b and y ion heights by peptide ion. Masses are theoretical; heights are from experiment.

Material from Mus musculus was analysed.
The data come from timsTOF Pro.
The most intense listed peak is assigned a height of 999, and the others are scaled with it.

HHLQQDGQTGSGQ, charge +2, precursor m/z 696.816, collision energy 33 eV
348.1514 (531) (y4)
388.2092 (372) (b3)
449.1991 (999) (y5)
634.2791 (765) (y7)
644.3263 (606) (b5)
749.3060 (819) (y8)
759.3533 (723) (b6)
944.4333 (755) (b8)
1045.4810 (659) (b9)

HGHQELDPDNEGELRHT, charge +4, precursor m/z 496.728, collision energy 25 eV
295.1275 (246) (b5^2+)
328.1797 (600) (y5^2+)
332.1466 (704) (b3)
356.6905 (644) (y6^2+)
409.1830 (595) (b7^2+)
413.2256 (158) (y3)
457.7094 (442) (b8^2+)
460.2051 (158) (b4)
478.2332 (628) (y8^2+)
515.2228 (639) (b9^2+)
526.3096 (677) (y4)
535.7467 (306) (y9^2+)
572.2443 (344) (b10^2+)
584.2731 (906) (y10^2+)
589.2477 (579) (b5)
641.7866 (999) (y11^2+)
655.3522 (388) (y5)
665.2764 (344) (b12^2+)
698.3286 (268) (y12^2+)
702.3318 (377) (b6)
712.3737 (584) (y6)
729.7977 (399) (b13^2+)
762.8499 (268) (y13^2+)
817.3588 (399) (b7)
841.4163 (349) (y7)
864.3903 (415) (b15^2+)
955.4592 (420) (y8)
1029.4385 (202) (b9)
1070.4861 (339) (y9)

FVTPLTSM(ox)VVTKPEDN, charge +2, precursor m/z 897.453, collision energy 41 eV
348.1918 (764) (b3)
445.2445 (492) (b4)
474.1831 (999) (y4)
558.3286 (166) (b5)
602.2780 (908) (y5)
659.3763 (454) (b6)
703.3257 (583) (y6)
746.4083 (68) (b7)
802.3941 (545) (y7)
893.4437 (144) (b8)
901.4625 (295) (y8)
992.5121 (242) (b9)
1048.4979 (310) (y9)
1091.5806 (76) (b10)

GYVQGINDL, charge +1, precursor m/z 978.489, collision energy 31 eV
320.1605 (305) (b3)
361.1718 (534) (y3)
474.2558 (816) (y4)
505.2405 (557) (b5)
531.2773 (999) (y5)
618.3246 (892) (b6)
659.3359 (412) (y6)
732.3675 (679) (b7)
758.4043 (76) (y7)
847.3945 (442) (b8)

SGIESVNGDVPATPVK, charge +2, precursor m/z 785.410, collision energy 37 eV
343.2340 (350) (y3)
387.1874 (787) (b4)
444.2816 (598) (y4)
474.2195 (525) (b5)
515.3188 (168) (y5)
573.2878 (416) (b6)
612.3715 (926) (y6)
687.3308 (255) (b7)
711.4399 (999) (y7)
744.3522 (248) (b8)
826.4669 (241) (y8)
859.3792 (474) (b9)
883.4883 (583) (y9)
958.4476 (211) (b10)
997.5313 (824) (y10)
1096.5997 (438) (y11)

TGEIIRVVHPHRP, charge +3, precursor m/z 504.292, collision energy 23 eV
409.2306 (637) (y3)
506.2834 (627) (y4)
555.8358 (548) (y9^2+)
612.3778 (999) (y10^2+)
643.3423 (421) (y5)
705.4099 (490) (y12^2+)
742.4107 (441) (y6)
868.5251 (578) (b8)
1005.5840 (225) (b9)

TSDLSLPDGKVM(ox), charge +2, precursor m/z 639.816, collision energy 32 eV
304.1139 (225) (b3)
393.2166 (211) (y3)
417.1980 (80) (b4)
450.2381 (31) (y4)
504.2300 (228) (b5)
565.2650 (190) (y5)
617.3141 (239) (b6)
662.3178 (999) (y6)
775.4019 (398) (y7)
862.4339 (290) (y8)
975.5179 (214) (y9)
1090.5449 (197) (y10)

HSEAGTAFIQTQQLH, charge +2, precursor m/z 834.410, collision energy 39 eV
354.1408 (636) (b3)
397.2194 (91) (y3)
425.1779 (596) (b4)
482.1994 (666) (b5)
525.2780 (474) (y4)
583.2471 (999) (b6)
626.3256 (686) (y5)
654.2842 (585) (b7)
754.3842 (545) (y6)
801.3526 (535) (b8)
867.4683 (596) (y7)
914.4366 (262) (b9)
1014.5367 (515) (y8)
1042.4952 (343) (b10)
1085.5739 (414) (y9)

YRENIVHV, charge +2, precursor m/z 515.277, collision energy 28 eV
354.2136 (429) (y3)
563.2573 (468) (b4)
676.3413 (301) (b5)
710.3832 (154) (y6)
775.4097 (999) (b6)
912.4686 (327) (b7)